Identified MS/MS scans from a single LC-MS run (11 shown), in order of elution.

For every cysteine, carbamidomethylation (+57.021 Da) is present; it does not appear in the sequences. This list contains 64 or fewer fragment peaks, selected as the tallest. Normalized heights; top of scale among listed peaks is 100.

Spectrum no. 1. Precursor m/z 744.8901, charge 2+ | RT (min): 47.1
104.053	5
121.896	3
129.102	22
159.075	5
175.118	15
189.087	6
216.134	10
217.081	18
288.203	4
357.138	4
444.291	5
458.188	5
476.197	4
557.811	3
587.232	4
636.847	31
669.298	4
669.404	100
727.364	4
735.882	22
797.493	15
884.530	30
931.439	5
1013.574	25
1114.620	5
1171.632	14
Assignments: 175.118: y1, 288.203: y2, 444.291: y4, 669.404: y6, 797.493: y7, 884.530: y8, 1013.574: y9, 1114.620: y10, 557.811: y10^2, 1171.632: y11, 636.847: y12^2, 217.081: b2, 476.197: b5, 357.138: b4-H2O, 458.188: b5-H2O, 587.232: b6-H2O, 189.087: a2, 735.882: precursor-H2O^2, 159.075: TG internal, 216.134: SK internal
Candidate sequences:
1) TDTGTESKPQGVIR, 0.90

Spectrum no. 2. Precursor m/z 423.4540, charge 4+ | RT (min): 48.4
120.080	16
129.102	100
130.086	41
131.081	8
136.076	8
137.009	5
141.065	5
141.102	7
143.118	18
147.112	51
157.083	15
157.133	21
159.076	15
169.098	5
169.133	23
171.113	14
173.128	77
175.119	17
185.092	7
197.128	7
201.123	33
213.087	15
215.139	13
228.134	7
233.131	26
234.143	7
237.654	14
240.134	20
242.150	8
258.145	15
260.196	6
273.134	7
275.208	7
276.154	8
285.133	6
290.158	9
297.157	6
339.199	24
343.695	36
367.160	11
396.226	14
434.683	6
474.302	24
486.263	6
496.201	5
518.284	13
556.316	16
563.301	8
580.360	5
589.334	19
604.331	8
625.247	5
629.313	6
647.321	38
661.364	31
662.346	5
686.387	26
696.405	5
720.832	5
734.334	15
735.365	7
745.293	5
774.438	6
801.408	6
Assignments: 147.112: y1, 275.208: y2, 474.302: y4, 237.654: y4^2, 589.334: y5, 686.387: y6, 343.695: y6^2, 801.408: y7, 129.102: y1-H2O, 130.086: y1-NH3, 197.128: b2-CH4SO, 233.131: a2, 290.158: a3, 228.134: LGG internal
Candidate sequences:
1) M[+15.9949]LGGEEEKDPDAQKK, 0.90

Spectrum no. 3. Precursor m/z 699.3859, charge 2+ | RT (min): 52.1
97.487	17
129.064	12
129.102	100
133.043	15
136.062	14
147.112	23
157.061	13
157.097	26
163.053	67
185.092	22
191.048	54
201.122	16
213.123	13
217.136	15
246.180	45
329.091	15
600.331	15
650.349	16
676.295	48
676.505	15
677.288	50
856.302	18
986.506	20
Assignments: 147.112: y1, 246.180: y2, 600.331: y5, 986.506: y8, 185.092: b2, 129.102: y1-H2O, 157.097: a2
Candidate sequences:
1) SPVKEEKPQEVK, 0.90

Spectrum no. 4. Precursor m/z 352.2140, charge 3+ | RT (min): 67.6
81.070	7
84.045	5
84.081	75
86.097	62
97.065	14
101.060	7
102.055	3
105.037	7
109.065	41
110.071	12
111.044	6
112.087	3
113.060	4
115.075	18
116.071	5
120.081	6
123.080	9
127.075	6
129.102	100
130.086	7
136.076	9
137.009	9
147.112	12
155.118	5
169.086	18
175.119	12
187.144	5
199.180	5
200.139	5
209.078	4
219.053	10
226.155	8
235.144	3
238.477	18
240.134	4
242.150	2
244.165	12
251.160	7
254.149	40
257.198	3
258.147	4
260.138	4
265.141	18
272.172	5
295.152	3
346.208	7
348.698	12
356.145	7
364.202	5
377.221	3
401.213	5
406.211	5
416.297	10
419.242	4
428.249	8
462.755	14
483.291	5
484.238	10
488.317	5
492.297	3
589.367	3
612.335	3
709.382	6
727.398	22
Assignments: 147.112: y1, 244.165: y2, 727.398: y6, 364.202: y6^2, 428.249: y7^2, 492.297: y8^2, 200.139: b2, 129.102: y1-H2O, 130.086: y1-NH3, 226.155: y2-H2O, 483.291: y4-H2O, 242.150: y4-H2O^2, 612.335: y5-H2O, 709.382: y6-H2O, 419.242: y7-H2O^2, 346.208: precursor-H2O^3, 84.045: immonium E-H2O, 84.081: immonium K-NH3, 102.055: immonium E
Candidate sequences:
1) AKKPEEKPK, 0.90

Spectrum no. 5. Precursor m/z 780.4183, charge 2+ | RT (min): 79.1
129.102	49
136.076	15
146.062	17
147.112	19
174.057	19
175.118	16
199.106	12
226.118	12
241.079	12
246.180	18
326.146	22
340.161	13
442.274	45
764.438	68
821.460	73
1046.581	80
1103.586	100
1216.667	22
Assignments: 175.118: y1, 442.274: y4, 764.438: y8, 821.460: y9, 1046.581: y11, 1103.586: y12, 1216.667: y13, 326.146: b5-H2O, 226.118: PQ internal, 340.161: GPQG internal
Candidate sequences:
1) GSAGALGPQGPPGAPGIR, 0.90

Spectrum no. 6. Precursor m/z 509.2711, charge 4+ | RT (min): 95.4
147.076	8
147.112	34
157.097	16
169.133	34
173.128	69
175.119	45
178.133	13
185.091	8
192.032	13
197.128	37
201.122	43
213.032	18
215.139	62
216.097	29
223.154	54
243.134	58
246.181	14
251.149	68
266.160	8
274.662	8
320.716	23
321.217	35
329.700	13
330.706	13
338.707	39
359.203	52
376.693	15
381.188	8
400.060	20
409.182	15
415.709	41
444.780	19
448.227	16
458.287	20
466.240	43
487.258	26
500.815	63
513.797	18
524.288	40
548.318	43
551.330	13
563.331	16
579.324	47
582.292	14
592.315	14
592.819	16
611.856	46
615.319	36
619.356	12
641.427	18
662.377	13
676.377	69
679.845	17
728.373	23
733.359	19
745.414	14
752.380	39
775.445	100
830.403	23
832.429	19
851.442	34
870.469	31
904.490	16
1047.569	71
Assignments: 175.119: y1, 359.203: y3, 487.258: y4, 615.319: y5, 752.380: y6, 376.693: y6^2, 851.442: y7, 1047.569: y9, 524.288: y9^2, 592.819: y10^2, 679.845: y12^2, 728.373: y13^2, 251.149: b2, 466.240: b4, 579.324: b5, 676.377: b6, 592.315: b11^2, 448.227: b4-H2O, 832.429: b8-H2O, 223.154: a2, 551.330: a5, 409.182: PSSH internal
Candidate sequences:
1) HLTNLPSSHPVVHQQPSR, 0.99

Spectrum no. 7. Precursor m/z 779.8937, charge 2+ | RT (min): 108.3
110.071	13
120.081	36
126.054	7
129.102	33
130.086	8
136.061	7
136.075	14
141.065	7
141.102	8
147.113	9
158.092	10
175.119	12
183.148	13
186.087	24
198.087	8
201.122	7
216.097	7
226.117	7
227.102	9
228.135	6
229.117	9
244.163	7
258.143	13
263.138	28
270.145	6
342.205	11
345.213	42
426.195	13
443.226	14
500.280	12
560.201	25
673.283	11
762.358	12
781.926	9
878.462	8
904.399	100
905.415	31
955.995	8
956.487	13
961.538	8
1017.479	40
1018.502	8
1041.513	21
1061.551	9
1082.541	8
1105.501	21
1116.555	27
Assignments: 147.113: y1, 345.213: y3, 904.399: y8, 1017.479: y9, 1116.555: y10, 186.087: b2, 443.226: b5, 129.102: y1-H2O, 130.086: y1-NH3, 426.195: b5-NH3, 158.092: a2, 198.087: ASG-H2O internal, 216.097: ASG internal, 258.143: SGL internal, 560.201: PTDMD internal
Candidate sequences:
1) NASGLVLPTDMDPTK, 0.90

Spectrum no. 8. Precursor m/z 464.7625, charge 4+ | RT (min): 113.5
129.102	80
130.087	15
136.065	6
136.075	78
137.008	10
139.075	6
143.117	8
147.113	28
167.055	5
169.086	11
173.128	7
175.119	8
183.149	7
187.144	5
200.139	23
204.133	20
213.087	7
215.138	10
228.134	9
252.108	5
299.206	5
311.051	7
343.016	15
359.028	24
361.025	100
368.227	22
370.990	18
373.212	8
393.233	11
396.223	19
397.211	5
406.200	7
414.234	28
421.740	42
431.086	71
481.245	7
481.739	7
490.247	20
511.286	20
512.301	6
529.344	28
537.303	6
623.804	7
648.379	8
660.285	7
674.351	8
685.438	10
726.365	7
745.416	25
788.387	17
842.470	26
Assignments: 147.113: y1, 745.416: y8, 373.212: y8^2, 842.470: y9, 421.740: y9^2, 299.206: b3, 414.234: b4, 511.286: b5, 674.351: b6, 788.387: b7, 129.102: y1-H2O, 130.087: y1-NH3, 396.223: b4-H2O, 397.211: b4-NH3, 136.075: immonium Y
Candidate sequences:
1) KGLDPYNILPPKGASGTK, 0.99

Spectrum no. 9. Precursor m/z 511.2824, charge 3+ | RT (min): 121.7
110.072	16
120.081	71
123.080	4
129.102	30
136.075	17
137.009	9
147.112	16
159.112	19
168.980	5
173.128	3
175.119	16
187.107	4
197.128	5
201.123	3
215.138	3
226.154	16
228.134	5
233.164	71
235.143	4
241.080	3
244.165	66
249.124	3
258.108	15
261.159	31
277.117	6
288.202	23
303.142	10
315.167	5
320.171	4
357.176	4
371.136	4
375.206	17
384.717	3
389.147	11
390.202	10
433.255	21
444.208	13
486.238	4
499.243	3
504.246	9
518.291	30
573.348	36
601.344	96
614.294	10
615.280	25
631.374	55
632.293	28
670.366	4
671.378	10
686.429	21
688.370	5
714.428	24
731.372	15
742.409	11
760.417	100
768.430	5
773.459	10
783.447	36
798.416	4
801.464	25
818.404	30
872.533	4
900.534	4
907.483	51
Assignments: 147.112: y1, 244.165: y2, 375.206: y3, 504.246: y4, 731.372: y6, 818.404: y7, 320.171: b2, 433.255: b3, 601.344: b5, 714.428: b6, 801.464: b7, 900.534: b8, 129.102: y1-H2O, 226.154: y2-H2O, 486.238: y4-H2O, 614.294: y5-H2O, 615.280: y5-NH3, 303.142: b2-NH3, 783.447: b7-H2O, 573.348: a5, 686.429: a6, 773.459: a7, 872.533: a8, 315.167: SVQ internal, 357.176: VQE internal, 371.136: QEM-H2O internal, 389.147: QEM internal, 444.208: SVQE internal, 136.075: immonium Y
Candidate sequences:
1) YRLPALSVQEMPK, 0.99

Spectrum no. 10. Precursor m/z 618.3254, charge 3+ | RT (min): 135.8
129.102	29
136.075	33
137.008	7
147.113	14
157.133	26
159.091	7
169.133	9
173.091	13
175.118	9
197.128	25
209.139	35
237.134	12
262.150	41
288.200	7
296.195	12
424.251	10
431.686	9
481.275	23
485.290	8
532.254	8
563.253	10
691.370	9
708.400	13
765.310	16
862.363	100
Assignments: 175.118: y1, 262.150: y2, 563.253: y4, 765.310: y6, 862.363: y7, 431.686: y7^2, 157.133: a2, 169.133: PV-CO internal, 197.128: PV internal, 296.195: PVV internal, 424.251: PVVQ internal, 481.275: PVVQG internal, 159.091: immonium W
Candidate sequences:
1) AIPVVQGLNVPSDWDSR, 0.90

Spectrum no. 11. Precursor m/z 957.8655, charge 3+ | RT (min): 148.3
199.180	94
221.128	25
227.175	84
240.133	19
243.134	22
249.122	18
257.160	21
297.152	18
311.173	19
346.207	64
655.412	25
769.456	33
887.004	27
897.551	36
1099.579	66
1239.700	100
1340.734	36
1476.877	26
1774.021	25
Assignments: 346.207: y3, 655.412: y6, 769.456: y7, 897.551: y8, 887.004: y16^2, 227.175: b2, 1099.579: b9, 257.160: y2-H2O, 199.180: a2, 243.134: LE internal, 311.173: NPV internal
Candidate sequences:
1) LILEQMQKDPQALSEHLKNPVIAQK, 0.90

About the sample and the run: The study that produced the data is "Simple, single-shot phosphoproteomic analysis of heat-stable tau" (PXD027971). Organisms in this study: Macaca mulatta and Rattus norvegicus. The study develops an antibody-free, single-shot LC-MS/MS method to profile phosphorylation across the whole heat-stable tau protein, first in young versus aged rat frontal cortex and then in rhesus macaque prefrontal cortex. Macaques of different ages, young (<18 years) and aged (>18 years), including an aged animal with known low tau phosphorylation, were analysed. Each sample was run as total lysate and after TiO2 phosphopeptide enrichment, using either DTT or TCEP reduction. The sample: material: dorsolateral prefrontal cortex; time: 28.6 years of age; age group: aged; extract: heat-stable fraction, total lysate (unenriched). The digest was prepared with trypsin. The experiment used Q Exactive as its mass spectrometer.